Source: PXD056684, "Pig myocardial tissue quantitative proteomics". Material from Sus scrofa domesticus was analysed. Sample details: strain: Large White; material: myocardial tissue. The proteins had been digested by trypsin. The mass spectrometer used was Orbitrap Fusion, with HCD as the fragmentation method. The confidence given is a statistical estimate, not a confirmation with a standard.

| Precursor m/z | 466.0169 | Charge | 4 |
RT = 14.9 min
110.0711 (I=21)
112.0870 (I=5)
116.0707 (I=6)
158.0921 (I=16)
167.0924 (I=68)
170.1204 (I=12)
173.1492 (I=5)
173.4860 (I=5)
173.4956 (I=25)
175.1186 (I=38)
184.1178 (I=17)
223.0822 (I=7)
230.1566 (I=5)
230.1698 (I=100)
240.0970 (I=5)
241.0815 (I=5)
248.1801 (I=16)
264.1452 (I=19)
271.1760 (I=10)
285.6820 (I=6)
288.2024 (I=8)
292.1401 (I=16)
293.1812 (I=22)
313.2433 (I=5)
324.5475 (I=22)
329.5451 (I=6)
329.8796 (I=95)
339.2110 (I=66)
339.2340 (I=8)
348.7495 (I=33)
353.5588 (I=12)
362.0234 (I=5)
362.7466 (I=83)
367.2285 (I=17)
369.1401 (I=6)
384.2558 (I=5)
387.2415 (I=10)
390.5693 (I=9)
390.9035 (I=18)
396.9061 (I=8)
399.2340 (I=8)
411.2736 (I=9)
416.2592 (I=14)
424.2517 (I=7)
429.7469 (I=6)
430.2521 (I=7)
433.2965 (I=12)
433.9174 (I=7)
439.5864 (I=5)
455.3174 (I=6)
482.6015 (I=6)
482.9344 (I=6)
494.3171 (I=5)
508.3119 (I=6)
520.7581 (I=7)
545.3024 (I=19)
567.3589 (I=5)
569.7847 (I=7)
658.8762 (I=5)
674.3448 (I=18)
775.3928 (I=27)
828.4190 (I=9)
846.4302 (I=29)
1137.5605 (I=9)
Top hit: [TMT6plex]-HK[TMT6plex]PH[Carbamidomethyl]ATEEQLR - 0.90
Mods: a TMT 6/10/11-plex tag on the N-terminus, a TMT 6/10/11-plex tag on K2 and carbamidomethylation on H4; Formula: C75[13C]8H135N23[15N]2O23; Theoretical neutral mass: 1860.0372 Da; Mass error: +0.7 ppm; Bond coverage: 10 of 10; Precursor neutral mass: 1860.038 Da; Order not fixed by the main ion series: none
What each peak is:
110.0711 (I=21) immonium H
112.0870 (I=5) immonium R-NH3
116.0707 (I=6) ?
158.0921 (I=16) y1-NH3
167.0924 (I=68) ?
170.1204 (I=12) ?
173.1492 (I=5) ?
173.4860 (I=5) ?
173.4956 (I=25) ?
175.1186 (I=38) y1
184.1178 (I=17) b1++
223.0822 (I=7) ?
230.1566 (I=5) ?
230.1698 (I=100) intact tag
240.0970 (I=5) ?
241.0815 (I=5) ?
248.1801 (I=16) ?
264.1452 (I=19) internal PH[Carbamidomethyl]-CO
271.1760 (I=10) y2-NH3
285.6820 (I=6) ?
288.2024 (I=8) y2
292.1401 (I=16) internal PH[Carbamidomethyl]
293.1812 (I=22) ?
313.2433 (I=5) ?
324.5475 (I=22) ?
329.5451 (I=6) ?
329.8796 (I=95) ?
339.2110 (I=66) b4+++
339.2340 (I=8) a1
348.7495 (I=33) ?
353.5588 (I=12) ?
362.0234 (I=5) ?
362.7466 (I=83) b2++
367.2285 (I=17) b1
369.1401 (I=6) ?
384.2558 (I=5) ?
387.2415 (I=10) ?
390.5693 (I=9) ?
390.9035 (I=18) ?
396.9061 (I=8) ?
399.2340 (I=8) y3-NH3
411.2736 (I=9) b3++
416.2592 (I=14) y3
424.2517 (I=7) ?
429.7469 (I=6) ?
430.2521 (I=7) ?
433.2965 (I=12) ?
433.9174 (I=7) ?
439.5864 (I=5) b7+++
455.3174 (I=6) internal K[TMT6plex]P
482.6015 (I=6) b8+++
482.9344 (I=6) b8+++ iso1
494.3171 (I=5) ?
508.3119 (I=6) b4++
520.7581 (I=7) y8++
545.3024 (I=19) y4
567.3589 (I=5) ?
569.7847 (I=7) ?
658.8762 (I=5) b7++
674.3448 (I=18) y5
775.3928 (I=27) y6
828.4190 (I=9) y7-H2O
846.4302 (I=29) y7
1137.5605 (I=9) y9